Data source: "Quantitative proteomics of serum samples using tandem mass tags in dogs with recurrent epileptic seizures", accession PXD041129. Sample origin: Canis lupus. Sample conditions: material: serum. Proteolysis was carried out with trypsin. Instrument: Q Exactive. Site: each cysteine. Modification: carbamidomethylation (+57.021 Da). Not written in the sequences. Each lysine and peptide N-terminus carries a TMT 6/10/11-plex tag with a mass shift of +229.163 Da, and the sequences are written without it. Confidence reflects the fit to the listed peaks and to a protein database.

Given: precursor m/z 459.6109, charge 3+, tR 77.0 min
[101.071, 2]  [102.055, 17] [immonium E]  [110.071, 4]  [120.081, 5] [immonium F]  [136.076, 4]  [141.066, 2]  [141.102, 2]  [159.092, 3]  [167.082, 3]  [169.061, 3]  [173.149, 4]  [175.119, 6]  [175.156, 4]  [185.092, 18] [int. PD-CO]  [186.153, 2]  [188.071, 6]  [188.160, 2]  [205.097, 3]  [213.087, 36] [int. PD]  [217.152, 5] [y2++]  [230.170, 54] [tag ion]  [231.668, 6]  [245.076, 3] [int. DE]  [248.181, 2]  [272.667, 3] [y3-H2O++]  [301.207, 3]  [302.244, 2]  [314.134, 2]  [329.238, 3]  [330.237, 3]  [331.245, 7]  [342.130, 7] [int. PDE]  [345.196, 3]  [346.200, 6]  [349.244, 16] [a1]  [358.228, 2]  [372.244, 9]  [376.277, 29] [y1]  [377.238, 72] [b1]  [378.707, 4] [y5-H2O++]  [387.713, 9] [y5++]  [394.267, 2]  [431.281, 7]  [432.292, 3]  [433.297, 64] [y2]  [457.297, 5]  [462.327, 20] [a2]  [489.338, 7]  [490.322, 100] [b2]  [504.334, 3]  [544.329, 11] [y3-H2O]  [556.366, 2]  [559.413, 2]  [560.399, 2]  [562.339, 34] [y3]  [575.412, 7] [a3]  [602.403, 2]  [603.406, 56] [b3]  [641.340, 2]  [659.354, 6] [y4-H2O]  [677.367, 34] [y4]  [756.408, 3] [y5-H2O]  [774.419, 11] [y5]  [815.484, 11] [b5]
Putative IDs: {"FILPDEGK": "99%"}
Monoisotopic mass: 1375.8117 Da; Mass error: -0.6 ppm; Backbone bonds with an ion: 7 of 7; Precursor neutral mass: 1375.811 Da; Specificity: one end was not made by the enzyme; Stretches of unproven order: none